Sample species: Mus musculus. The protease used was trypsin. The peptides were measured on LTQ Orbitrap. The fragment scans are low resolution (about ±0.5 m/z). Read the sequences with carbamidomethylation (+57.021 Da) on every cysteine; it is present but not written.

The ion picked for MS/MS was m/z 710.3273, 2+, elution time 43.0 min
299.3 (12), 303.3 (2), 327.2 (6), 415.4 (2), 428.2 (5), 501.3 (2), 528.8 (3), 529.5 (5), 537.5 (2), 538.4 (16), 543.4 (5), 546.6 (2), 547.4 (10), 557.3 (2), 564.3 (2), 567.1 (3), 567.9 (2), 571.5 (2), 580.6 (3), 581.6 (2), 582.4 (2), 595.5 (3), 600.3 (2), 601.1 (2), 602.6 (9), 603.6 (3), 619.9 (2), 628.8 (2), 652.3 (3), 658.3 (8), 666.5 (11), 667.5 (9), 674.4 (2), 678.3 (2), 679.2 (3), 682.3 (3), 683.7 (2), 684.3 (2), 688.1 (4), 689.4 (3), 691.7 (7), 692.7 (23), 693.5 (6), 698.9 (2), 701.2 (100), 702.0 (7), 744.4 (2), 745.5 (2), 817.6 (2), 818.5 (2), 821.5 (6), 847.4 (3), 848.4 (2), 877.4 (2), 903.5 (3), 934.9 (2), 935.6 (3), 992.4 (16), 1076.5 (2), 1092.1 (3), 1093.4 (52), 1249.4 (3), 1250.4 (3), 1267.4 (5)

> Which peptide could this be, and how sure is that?
YYTGNYDQYVK[Label:13C(6)]
ID confidence: very high, 99%
Other contenders: none

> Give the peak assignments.
a2 at 299.3 | b2 at 327.2 | y3 at 415.4 | b3 at 428.2 | y9-H2O^2 at 538.4 | y4 at 543.4 | y9^2 at 547.4 | y10^2 at 628.8 | y5 at 658.3 | parent-H2O^2 at 701.2 | y6 at 821.5 | b7 at 877.4 | y7 at 935.6 | y8 at 992.4 | y9-NH3 at 1076.5 | y9 at 1093.4 | b10-H2O at 1249.4 | b10-NH3 at 1250.4 | b10 at 1267.4